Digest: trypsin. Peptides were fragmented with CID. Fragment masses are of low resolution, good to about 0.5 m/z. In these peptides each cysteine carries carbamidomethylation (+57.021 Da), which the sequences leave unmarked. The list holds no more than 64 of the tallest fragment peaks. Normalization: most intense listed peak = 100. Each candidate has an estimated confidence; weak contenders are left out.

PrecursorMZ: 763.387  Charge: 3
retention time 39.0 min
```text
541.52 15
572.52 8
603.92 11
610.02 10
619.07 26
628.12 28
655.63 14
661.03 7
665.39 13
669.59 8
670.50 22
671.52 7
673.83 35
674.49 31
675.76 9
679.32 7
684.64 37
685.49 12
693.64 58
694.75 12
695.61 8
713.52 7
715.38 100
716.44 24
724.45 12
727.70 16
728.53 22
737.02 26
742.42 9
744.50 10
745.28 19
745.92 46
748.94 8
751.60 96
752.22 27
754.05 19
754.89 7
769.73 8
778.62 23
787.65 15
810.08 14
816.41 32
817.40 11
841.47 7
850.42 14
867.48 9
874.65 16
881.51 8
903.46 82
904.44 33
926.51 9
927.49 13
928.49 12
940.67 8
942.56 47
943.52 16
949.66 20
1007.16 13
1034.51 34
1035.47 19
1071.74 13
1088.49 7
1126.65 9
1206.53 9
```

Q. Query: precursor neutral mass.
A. The m/z less the proton mass (1.00728), all multiplied by 3, is 2287.139 Da.

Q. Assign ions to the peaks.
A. {"y(6)": 715.38, "y(8)": 903.46, "b(13)^2+": 693.64, "b(9)": 942.56, "y(12)^2+": 673.83, "y(9)": 1034.51, "y(8) iso1": 904.44, "y(7)": 816.41, "b(12)^2+": 628.12, "b(14)^2+": 737.02, "y(6) iso1": 716.44, "b(6)": 670.50, "b(18)^2+": 949.66, "y(9) iso1": 1035.47, "y(16)^2+": 874.65, "b(9) iso1": 943.52, "b(5)": 541.52, "b(15)^2+": 787.65, "y(15)^2+": 810.08, "b(20)^2+ or y(20)-H2O^2+": 1071.74, "b(19)^2+": 1007.16, "y(13)^2+": 724.45, "y(7) iso1": 817.40, "b(11)": 1126.65, "b(18)-H2O^2+": 940.67, "b(8)": 841.47, "b(6) iso1": 671.52}

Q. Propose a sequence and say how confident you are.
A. KSVLLEGNTPSQMSTPNLDEK
Confidence in the match: 99%

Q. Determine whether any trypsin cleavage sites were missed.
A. 1 (after K1).

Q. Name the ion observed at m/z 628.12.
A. The peak at m/z 628.12 comes from b(12)^2+, that is, the first 12 residues (KSVLLEGNTPSQ), charge 2+.

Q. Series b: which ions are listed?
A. b5, b6, b8, b9, b11, b12, b13, b14, b15, b18 and b19.